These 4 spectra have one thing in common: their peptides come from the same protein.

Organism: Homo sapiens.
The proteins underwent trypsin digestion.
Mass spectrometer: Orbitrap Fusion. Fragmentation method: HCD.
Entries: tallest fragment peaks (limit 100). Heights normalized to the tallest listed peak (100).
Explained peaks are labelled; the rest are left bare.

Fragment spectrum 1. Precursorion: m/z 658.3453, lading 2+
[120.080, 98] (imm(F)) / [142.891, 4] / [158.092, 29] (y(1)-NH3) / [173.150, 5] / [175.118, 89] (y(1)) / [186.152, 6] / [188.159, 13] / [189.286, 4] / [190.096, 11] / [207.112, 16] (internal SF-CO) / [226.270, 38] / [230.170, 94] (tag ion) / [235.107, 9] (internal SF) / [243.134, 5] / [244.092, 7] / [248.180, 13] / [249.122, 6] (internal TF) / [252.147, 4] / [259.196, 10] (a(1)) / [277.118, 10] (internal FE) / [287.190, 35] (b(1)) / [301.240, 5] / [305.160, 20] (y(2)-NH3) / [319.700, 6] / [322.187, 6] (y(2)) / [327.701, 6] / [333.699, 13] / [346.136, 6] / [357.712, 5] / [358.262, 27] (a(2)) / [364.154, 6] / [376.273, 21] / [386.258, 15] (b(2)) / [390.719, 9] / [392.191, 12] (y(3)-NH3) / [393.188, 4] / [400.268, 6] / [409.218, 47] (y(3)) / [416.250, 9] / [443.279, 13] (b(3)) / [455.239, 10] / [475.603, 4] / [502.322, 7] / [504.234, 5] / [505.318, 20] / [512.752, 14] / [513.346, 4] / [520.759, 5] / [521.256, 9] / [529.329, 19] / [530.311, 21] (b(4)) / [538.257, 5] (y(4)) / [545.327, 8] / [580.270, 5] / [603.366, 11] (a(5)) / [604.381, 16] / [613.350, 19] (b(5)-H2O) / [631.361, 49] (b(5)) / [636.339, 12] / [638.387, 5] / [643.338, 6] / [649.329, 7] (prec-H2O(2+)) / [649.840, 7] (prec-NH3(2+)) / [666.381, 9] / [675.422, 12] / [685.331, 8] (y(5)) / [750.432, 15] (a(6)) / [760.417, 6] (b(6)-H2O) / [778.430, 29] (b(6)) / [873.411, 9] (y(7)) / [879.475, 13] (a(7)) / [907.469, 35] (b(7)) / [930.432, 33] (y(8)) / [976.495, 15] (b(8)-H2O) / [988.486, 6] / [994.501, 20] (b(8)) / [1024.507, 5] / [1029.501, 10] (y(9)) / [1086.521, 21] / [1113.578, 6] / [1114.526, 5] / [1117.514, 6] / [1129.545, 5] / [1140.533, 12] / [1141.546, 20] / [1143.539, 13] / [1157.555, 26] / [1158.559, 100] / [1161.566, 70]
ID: (tmt)-GVGSTFESFR
Match probability: 99%

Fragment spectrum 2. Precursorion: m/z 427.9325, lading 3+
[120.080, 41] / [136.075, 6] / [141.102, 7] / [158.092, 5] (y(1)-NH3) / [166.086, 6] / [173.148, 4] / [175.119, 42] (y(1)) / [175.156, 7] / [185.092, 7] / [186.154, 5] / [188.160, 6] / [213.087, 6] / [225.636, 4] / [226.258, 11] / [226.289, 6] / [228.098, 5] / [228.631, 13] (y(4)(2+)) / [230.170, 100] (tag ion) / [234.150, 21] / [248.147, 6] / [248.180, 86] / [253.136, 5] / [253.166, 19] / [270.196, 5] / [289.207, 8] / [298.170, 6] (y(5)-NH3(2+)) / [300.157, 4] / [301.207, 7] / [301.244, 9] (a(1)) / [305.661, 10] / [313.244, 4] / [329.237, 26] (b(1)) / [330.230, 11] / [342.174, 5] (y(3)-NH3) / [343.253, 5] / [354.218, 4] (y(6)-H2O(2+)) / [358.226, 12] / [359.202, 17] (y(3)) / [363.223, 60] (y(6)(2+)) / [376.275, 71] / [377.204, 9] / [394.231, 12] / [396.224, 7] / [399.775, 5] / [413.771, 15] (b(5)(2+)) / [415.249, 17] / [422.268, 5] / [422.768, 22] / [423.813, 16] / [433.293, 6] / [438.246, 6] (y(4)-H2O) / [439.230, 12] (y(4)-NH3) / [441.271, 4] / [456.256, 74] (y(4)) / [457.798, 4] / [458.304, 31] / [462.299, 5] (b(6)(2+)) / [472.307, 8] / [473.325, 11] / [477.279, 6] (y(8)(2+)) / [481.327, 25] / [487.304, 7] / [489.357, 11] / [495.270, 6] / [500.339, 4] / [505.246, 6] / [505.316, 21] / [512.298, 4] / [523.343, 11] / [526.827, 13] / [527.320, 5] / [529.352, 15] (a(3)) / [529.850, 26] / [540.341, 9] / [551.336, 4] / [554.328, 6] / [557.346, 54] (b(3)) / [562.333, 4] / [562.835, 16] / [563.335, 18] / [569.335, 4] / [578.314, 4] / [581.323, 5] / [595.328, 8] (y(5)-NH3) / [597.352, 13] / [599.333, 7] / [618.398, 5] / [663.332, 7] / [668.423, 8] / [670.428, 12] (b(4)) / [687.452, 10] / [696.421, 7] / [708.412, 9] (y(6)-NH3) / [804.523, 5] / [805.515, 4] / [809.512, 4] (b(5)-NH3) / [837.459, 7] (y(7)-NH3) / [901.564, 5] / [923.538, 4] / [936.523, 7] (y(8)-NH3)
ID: (tmt)-VVELRPPSR
Match probability: 99%

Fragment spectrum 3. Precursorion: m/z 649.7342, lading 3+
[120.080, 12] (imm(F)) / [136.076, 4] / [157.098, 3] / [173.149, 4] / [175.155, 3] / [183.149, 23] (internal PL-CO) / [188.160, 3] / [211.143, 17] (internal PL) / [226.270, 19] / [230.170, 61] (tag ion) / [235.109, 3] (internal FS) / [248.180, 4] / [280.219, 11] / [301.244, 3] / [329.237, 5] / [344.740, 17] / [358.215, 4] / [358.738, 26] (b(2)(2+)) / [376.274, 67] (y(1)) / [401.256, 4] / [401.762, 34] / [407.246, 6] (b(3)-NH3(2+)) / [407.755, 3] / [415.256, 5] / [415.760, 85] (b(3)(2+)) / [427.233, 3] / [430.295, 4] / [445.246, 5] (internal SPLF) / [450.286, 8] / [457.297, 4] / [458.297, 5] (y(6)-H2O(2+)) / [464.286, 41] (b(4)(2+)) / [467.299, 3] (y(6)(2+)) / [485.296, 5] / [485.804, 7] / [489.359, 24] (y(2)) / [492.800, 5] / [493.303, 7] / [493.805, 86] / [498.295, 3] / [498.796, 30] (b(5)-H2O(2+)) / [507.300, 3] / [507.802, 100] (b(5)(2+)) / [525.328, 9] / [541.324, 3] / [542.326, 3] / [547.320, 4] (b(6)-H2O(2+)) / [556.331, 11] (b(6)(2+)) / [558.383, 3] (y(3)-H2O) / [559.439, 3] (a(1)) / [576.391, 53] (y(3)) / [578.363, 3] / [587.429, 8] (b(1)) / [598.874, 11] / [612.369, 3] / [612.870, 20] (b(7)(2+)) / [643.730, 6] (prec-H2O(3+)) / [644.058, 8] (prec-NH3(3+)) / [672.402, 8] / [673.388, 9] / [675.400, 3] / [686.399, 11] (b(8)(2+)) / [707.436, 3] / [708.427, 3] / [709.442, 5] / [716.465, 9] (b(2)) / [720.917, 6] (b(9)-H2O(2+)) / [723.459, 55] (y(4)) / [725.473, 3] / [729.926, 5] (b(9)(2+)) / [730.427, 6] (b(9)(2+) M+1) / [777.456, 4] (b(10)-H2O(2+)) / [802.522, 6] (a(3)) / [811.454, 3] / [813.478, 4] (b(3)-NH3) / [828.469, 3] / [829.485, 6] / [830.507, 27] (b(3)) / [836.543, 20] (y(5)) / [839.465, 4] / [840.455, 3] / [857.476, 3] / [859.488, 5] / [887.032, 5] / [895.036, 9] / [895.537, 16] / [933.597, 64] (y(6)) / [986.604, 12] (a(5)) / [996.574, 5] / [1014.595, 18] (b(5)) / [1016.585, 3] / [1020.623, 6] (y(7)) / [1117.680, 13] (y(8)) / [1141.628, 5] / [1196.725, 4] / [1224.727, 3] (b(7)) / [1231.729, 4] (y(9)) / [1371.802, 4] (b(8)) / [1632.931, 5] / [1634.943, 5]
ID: (tmt)-K(tmt)ENPSPLFSIK(tmt)
Match probability: 99%

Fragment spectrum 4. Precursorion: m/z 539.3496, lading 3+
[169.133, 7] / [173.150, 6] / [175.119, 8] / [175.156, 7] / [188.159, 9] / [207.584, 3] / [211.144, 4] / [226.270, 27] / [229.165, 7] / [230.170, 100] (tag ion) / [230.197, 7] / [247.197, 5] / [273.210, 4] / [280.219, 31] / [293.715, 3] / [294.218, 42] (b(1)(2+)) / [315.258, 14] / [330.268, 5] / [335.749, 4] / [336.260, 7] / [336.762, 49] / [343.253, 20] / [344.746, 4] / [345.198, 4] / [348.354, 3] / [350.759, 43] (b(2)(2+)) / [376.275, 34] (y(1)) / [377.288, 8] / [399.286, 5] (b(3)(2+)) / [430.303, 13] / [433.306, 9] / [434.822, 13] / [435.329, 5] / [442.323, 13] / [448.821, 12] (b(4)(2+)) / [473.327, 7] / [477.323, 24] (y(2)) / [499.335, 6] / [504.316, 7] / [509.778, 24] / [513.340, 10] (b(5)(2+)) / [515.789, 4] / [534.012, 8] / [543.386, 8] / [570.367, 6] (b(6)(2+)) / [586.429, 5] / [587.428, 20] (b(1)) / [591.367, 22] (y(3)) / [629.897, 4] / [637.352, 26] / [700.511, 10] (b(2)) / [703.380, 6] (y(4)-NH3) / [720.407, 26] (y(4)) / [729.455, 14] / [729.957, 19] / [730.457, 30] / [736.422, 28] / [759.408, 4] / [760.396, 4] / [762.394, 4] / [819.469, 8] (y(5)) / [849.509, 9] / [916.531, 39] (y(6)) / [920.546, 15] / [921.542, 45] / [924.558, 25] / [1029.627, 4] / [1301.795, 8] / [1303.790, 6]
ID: (tmt)-K(tmt)IPVENTK(tmt)
Match probability: 99%

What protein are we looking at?
PHD and RING finger domain-containing protein 1 (PHRF1, Q9P1Y6).